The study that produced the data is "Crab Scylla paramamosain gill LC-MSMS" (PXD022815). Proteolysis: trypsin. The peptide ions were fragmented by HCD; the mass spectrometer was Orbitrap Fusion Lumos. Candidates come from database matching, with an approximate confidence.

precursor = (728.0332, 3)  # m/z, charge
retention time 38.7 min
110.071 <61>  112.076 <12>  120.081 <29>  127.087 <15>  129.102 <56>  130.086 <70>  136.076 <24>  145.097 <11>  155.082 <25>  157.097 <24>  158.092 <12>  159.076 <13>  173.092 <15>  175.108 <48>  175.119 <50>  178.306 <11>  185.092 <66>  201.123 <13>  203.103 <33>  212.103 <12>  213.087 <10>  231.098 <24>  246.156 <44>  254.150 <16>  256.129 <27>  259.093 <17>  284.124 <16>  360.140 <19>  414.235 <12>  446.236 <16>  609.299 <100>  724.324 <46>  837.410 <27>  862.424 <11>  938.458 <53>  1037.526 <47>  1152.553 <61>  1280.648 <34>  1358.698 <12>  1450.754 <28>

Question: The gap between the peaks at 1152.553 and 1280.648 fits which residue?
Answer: For a gap of 128.095, the match is lysine (K), with residue mass 128.095.

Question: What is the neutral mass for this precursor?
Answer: Neutral mass: 2181.078 Da; formula: (m/z − 1.00728) × 3.

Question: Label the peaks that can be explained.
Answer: 175.119 is y1 +R, 246.156 is y2 +A, 446.236 is y4 +AE, 609.299 is y5 +Y, 724.324 is y6 +D, 837.410 is y7 +L, 938.458 is y8 +T, 1037.526 is y9 +V, 1152.553 is y10 +D, 1280.648 is y11 +K, 1450.754 is y13 +GL, 203.103 is b2 +TT, 158.092 is y1-NH3, 185.092 is b2-H2O, 256.129 is b3-H2O, 175.108 is a2, 129.102 is int. VG-CO, 145.097 is int. TA-CO, 155.082 is int. TA-H2O, 157.097 is int. VG, 173.092 is int. TA, 201.123 is int. VT, 213.087 is int. TE-H2O, 231.098 is int. TE, 259.093 is int. EE, 360.140 is int. TEE, 414.235 is int. GLKD, 136.076 is Y immonium

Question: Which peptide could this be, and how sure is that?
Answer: TTATEEVGLKDVTLDYAEAR (0.99)

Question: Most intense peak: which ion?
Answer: m/z 609.299 is assigned as y5, that is, the last 5 residues (YAEAR), charge 1+.

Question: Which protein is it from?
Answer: Basement membrane-specific heparan sulfate proteoglycan core protein (O3P69_003490, A0AAW0UMJ9), residues 571 to 590.

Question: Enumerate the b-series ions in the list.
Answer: b2.